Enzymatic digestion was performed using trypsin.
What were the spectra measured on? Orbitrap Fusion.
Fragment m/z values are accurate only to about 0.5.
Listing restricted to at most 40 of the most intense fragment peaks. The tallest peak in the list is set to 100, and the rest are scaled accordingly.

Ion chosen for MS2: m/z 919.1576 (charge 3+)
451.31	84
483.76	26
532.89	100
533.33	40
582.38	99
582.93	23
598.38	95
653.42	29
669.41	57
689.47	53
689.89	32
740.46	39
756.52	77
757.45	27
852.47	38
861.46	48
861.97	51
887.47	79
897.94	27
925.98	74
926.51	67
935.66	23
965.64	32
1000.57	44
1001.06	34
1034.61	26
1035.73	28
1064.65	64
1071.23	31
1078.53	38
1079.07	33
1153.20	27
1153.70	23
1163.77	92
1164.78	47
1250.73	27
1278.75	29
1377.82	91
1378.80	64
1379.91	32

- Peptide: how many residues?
  Residues: 19.

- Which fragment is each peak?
  y1 at 451.31, b6 2+ at 483.76, y2 at 598.38, y3 at 669.41, b10 2+ at 689.47, y4 at 756.52, y4 isotope at 757.45, b5 at 852.47, b13 2+ at 861.46, y5 at 887.47, b14-H2O 2+ at 925.98, b6 at 965.64, b15 2+ at 1000.57, y6 at 1034.61, b7 at 1064.65, b18 2+ at 1153.20, b8 at 1163.77, b8 isotope at 1164.78, y8 at 1250.73, b9 at 1278.75, b10 at 1377.82, b10 isotope at 1378.80

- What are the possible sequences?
  (tmtpro)-ALFTDLVVDVQDTFMSAM(ox)K(tmtpro) (prob. 0.95)

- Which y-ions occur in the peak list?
  y1, y2, y3, y4, y5, y6 and y8.

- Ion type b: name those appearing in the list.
  b5, b6, b7, b8, b9, b10, b13, b15 and b18.

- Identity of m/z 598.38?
  Peak at m/z 598.38, assigned y2: the last 2 residues (MK), charge 1+.